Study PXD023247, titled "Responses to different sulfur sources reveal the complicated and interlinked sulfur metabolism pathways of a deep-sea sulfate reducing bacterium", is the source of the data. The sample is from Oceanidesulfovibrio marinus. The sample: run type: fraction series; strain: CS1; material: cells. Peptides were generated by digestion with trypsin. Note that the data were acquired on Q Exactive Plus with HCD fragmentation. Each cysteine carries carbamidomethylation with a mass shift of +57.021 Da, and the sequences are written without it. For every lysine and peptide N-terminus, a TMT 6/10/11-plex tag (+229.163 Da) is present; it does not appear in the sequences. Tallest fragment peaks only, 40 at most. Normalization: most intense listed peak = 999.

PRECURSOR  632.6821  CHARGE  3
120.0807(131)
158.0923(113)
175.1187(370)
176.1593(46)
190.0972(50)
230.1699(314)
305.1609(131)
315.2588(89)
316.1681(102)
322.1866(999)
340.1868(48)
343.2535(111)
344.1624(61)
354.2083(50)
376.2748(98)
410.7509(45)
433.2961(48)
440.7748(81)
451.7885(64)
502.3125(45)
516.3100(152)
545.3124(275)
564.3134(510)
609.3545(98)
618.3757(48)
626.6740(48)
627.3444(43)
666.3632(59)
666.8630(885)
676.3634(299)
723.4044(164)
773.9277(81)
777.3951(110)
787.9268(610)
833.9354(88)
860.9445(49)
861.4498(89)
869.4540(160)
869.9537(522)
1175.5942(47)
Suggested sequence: ISDKEWDIEFR [99%]
Formula: C81[13C]8H136N18[15N]2O25
Theoretical neutral mass: 1895.0195 Da
Precursor error: +2.6 ppm
Explained intensity: 75%
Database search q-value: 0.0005
Source protein: Uncharacterized protein (DQK91_17060, A0A6P1ZDQ9)
Protein positions: 46-56
Taxon: Oceanidesulfovibrio marinus
Measured neutral mass: 1895.024 Da
Residues whose order the peaks leave open: S2-D3
Annotated peaks: 175.1187 [y1], 322.1866 [y2], 564.3134 [y4], 676.3634 [y8²⁺], 777.3951 [y10²⁺], 343.2535 [b1], 545.3124 [b3], 451.7885 [b4²⁺], 516.3100 [b5²⁺], 609.3545 [b6²⁺], 666.8630 [b7²⁺], 723.4044 [b8²⁺], 787.9268 [b9²⁺], 158.0923 [y1-NH3], 305.1609 [y2-NH3], 315.2588 [a1], 626.6740 [precursor-H2O³⁺], 120.0807 [imm F], 230.1699 [cleaved tag]